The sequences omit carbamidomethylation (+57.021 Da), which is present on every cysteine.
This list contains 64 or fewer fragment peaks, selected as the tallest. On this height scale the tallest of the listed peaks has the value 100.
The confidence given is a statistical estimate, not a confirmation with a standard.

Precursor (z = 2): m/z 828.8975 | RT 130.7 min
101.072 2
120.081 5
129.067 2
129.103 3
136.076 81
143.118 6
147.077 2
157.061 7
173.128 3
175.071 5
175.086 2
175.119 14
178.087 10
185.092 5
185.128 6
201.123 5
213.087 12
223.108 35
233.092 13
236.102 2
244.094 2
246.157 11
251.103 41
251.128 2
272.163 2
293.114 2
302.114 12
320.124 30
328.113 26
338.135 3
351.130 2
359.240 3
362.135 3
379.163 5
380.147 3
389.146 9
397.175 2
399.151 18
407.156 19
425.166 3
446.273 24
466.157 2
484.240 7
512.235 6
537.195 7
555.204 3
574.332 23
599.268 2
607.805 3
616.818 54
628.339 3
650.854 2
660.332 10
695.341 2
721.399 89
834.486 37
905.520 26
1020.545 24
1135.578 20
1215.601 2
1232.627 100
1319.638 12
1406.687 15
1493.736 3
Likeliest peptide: YSSSPDDAIFQSLAR (prob. 0.99)
PTMs: none | Elemental formula: C72H109N19O26 | Calculated mass: 1655.7791 Da | Error: +0.8 ppm | Intensity explained: 88% | Cleavages seen: 14 of 14 | From protein: Carboxypeptidase E (CPE, P16870) | Protein positions: 269-283 | Order not fixed by the main ion series: none
Annotation:
ion	m/z
y11	1232.627
y6	721.399
Y immonium	136.076
y11²⁺	616.818
b2	251.103
y7	834.486
a2	223.108
b3-H2O	320.124
internal PDD	328.113
y8	905.520
y9	1020.545
y4	446.273
y5	574.332
y10	1135.578
b4-H2O	407.156
internal PDDA	399.151
y13	1406.687
y1	175.119
b2-H2O	233.092
internal PD	213.087
y2	246.157
y12²⁺	660.332
internal SS-H2O	157.061
internal PDDAI	512.235
internal AI	185.128
internal SP	185.092
F immonium	120.081
internal SS	175.071
internal SL	201.123
y3	359.240
y11-H2O²⁺	607.805
internal SL-CO	173.128
b3	338.135
b4	425.166
y14	1493.736
Q immonium	101.072
internal SS-CO	147.077
y11-NH3	1215.601
a4	397.175
y13-NH3²⁺	695.341
internal SLA	272.163

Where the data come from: The biological source of the sample is Homo sapiens. The sample: material: prostate tissue, formalin-fixed paraffin-embedded; method: Super-SILAC spike-in standard, SAX fractionation, Q Exactive; extract: whole cell protein extract, FASP digest. Spectra were acquired by HCD fragmentation.